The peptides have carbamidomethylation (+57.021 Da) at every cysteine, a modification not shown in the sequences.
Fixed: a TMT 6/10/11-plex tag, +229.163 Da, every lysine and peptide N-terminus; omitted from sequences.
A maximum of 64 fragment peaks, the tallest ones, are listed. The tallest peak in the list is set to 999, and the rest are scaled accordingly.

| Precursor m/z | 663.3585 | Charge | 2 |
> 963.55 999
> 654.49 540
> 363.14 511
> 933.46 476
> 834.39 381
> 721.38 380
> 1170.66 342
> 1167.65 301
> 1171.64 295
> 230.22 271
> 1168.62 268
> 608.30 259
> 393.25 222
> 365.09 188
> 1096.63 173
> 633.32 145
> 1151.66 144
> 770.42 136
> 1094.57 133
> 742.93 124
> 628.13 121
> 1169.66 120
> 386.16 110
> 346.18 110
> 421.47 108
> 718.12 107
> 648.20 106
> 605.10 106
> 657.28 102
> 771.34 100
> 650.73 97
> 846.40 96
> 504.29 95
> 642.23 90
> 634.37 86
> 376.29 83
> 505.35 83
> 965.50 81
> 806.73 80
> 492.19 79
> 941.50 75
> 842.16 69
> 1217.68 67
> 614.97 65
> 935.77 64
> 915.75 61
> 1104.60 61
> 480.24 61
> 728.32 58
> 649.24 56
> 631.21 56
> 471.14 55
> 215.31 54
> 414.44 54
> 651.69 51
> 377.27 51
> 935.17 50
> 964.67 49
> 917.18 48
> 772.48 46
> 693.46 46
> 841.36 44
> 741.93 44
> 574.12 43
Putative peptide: YSQLLEMGR
Estimated probability: 99%
Chemical formula: C55[13C]4H97N14[15N]O17S; Theoretical neutral mass: 1324.7012 Da; Bond coverage: 8 of 8; Protein match: Long chain acyl-CoA synthetase 7 (PAPYR_3530, A0ABQ8UMS4); Residues: 197-205; Stretches of unproven order: none
Explained peaks:
> 963.55 999 [b6]
> 654.49 540 [precursor-H2O^2]
> 363.14 511 [y3]
> 933.46 476 [y8]
> 834.39 381 [b5]
> 721.38 380 [b4]
> 1170.66 342 [?]
> 1167.65 301 [?]
> 1171.64 295 [?]
> 230.22 271 [?]
> 1168.62 268 [?]
> 608.30 259 [b3]
> 393.25 222 [b1]
> 365.09 188 [a1]
> 1096.63 173 [?]
> 633.32 145 [?]
> 1151.66 144 [b8]
> 770.42 136 [?]
> 1094.57 133 [b7]
> 742.93 124 [?]
> 628.13 121 [?]
> 1169.66 120 [?]
> 386.16 110 [?]
> 346.18 110 [y3-NH3]
> 421.47 108 [?]
> 718.12 107 [?]
> 648.20 106 [?]
> 605.10 106 [?]
> 657.28 102 [?]
> 771.34 100 [?]
> 650.73 97 [?]
> 846.40 96 [y7]
> 504.29 95 [?]
> 642.23 90 [?]
> 634.37 86 [?]
> 376.29 83 [?]
> 505.35 83 [?]
> 965.50 81 [?]
> 806.73 80 [?]
> 492.19 79 [y4]
> 941.50 75 [?]
> 842.16 69 [?]
> 1217.68 67 [?]
> 614.97 65 [?]
> 935.77 64 [?]
> 915.75 61 [?]
> 1104.60 61 [?]
> 480.24 61 [b2]
> 728.32 58 [?]
> 649.24 56 [?]
> 631.21 56 [?]
> 471.14 55 [?]
> 215.31 54 [?]
> 414.44 54 [?]
> 651.69 51 [?]
> 377.27 51 [?]
> 935.17 50 [?]
> 964.67 49 [b6 iso1]
> 917.18 48 [?]
> 772.48 46 [?]
> 693.46 46 [a4]
> 841.36 44 [?]
> 741.93 44 [?]
> 574.12 43 [?]

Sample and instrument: Sample from Paratrimastix pyriformis. The sample: material: cells; tmt channels: differential centrifugation subcellular fractions (LOPIT). Protease for the digest: trypsin. Instrument and fragmentation method: Orbitrap Fusion, CID. The fragment scans are low resolution (about ±0.5 m/z).